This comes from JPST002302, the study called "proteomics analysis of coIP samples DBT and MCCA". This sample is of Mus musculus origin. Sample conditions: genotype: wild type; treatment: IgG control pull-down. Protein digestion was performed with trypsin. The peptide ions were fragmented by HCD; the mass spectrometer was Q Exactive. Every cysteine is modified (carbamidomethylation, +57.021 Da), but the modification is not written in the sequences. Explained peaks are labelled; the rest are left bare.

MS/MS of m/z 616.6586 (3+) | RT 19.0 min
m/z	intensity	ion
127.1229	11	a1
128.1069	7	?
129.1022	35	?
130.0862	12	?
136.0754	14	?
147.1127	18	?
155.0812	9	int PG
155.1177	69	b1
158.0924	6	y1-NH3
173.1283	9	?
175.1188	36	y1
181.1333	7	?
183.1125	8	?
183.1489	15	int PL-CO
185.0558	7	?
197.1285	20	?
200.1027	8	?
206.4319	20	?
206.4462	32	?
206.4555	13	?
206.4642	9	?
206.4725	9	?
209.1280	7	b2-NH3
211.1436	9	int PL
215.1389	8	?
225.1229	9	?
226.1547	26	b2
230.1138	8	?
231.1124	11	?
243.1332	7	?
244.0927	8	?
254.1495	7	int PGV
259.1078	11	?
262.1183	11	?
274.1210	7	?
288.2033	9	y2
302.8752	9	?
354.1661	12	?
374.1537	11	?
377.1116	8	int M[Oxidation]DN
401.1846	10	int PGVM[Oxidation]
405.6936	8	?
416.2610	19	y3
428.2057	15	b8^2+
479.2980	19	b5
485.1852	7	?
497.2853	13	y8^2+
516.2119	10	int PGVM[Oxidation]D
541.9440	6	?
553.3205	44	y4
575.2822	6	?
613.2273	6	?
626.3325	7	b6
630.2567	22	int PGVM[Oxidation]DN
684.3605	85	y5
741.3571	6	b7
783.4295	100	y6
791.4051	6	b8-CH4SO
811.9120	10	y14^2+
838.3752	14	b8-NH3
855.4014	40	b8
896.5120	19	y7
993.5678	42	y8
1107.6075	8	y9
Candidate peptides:
1. [Delta:H(2)C(2)]-KAPGVM[Oxidation]DNPLVMHQLR | very likely
PTMs: an acetaldehyde adduct on the N-terminus and oxidation on M6
Explained intensity: 65%
Bond coverage: 13 of 15
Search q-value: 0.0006
Species: Mus musculus
Observed mass: 1846.954 Da